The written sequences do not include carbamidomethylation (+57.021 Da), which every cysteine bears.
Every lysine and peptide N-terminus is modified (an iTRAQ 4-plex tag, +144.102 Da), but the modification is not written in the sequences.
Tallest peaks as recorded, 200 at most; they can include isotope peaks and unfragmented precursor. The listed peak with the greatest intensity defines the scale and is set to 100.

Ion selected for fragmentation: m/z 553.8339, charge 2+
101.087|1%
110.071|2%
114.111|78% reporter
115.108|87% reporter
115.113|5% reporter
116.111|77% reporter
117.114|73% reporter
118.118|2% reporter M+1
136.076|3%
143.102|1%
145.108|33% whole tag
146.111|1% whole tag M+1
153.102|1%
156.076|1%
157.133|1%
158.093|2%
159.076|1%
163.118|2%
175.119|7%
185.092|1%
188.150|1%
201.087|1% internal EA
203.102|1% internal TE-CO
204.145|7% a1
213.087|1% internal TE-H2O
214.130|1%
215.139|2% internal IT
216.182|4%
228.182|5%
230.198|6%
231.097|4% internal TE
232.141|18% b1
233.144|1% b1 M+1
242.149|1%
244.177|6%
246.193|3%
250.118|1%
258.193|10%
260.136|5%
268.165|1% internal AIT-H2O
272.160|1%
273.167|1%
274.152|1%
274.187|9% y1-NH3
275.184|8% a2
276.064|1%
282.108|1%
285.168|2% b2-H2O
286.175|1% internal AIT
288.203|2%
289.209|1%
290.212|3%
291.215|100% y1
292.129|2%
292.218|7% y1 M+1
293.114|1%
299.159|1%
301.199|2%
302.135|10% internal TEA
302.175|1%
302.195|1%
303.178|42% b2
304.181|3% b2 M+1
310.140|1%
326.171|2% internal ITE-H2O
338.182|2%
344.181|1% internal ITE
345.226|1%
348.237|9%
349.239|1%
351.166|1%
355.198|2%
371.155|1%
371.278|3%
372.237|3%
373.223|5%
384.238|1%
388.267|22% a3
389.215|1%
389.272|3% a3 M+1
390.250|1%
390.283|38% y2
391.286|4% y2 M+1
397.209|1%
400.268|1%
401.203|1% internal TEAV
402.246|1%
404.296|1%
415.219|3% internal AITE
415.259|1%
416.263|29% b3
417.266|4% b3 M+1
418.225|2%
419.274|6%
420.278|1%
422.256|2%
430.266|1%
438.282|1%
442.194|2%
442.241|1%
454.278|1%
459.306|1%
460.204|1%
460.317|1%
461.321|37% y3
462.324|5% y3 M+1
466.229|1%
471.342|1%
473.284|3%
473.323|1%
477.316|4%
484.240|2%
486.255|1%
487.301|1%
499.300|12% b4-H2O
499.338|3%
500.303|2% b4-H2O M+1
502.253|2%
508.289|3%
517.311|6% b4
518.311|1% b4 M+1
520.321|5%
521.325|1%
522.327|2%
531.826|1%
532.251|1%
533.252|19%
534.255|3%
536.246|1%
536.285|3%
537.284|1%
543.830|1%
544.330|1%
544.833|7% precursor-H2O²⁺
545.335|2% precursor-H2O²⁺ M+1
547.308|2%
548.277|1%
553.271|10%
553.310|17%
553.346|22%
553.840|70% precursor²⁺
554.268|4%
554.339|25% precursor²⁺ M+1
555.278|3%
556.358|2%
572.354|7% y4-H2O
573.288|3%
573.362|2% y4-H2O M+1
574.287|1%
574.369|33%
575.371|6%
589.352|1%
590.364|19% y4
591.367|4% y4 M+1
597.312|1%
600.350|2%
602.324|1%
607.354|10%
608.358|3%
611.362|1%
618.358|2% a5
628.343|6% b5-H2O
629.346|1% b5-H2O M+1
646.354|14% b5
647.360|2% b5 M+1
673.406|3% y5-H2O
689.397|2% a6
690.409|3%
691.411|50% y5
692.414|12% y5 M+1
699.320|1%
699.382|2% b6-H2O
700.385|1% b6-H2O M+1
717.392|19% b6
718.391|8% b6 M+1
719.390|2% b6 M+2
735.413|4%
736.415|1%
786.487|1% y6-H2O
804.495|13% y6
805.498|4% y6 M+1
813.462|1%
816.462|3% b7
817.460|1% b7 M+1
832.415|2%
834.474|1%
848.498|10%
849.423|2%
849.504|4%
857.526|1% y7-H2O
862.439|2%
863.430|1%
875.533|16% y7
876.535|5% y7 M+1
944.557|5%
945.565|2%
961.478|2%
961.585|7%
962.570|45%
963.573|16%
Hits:
1. SAITEAVK, 0.99
Formula: C43[13C]6H87N11[15N]2O15 | Theoretical neutral mass: 1105.6587 Da | Error: -4.9 ppm | Matched intensity: 71% | Cleavages seen: 7 of 7 | Protein match: Glyceraldehyde-3-phosphate dehydrogenase, testis-specific (Gapdhs, Q64467) | Protein positions: 360-367 | Measured neutral mass: 1105.653 Da | Termini: one end was not made by the enzyme | Residues whose order the peaks leave open: none

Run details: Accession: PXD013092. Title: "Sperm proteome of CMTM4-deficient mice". Material from Mus musculus was analysed. Enzyme used for proteolysis: trypsin. Tandem mass spectra were obtained on Q Exactive.